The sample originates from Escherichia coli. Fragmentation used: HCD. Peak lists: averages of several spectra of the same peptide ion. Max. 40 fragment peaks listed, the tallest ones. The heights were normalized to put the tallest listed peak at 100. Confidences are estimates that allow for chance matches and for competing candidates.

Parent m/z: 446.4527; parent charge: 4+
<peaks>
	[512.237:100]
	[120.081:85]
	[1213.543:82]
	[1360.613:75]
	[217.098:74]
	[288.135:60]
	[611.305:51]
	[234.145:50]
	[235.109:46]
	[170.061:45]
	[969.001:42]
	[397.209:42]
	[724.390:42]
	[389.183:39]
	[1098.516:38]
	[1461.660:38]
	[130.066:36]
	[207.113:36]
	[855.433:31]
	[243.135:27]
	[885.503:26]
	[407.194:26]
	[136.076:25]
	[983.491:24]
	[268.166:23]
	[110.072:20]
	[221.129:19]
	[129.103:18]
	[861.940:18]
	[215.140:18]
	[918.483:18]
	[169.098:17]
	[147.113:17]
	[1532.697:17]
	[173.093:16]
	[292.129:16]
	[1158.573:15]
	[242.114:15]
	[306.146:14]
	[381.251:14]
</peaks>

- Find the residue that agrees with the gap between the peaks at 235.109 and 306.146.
  The spacing comes out at 71.037. That corresponds to alanine (A), residue mass 71.037.

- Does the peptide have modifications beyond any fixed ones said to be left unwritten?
  Yes; oxidation on M9.

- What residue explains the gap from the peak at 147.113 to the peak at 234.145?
  That is a gap of 87.032, so it matches serine (S) (residue mass 87.032).

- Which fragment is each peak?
  y1 +K 147.113 | y2 +S 234.145 | y3 +Y 397.209 | y4 +D 512.237 | y5 +V 611.305 | y6 +L 724.390 | b2 +FS 235.109 | b3 +A 306.146 | b4 +T 407.194 | y1-H2O 129.103 | b2-H2O 217.098 | b3-H2O 288.135 | b4-H2O 389.183 | a2 207.113 | int. AT 173.093 | F immonium 120.081 | Y immonium 136.076

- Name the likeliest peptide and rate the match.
  FSATFDDQM(ox)LVDYSK
P(correct): 0.99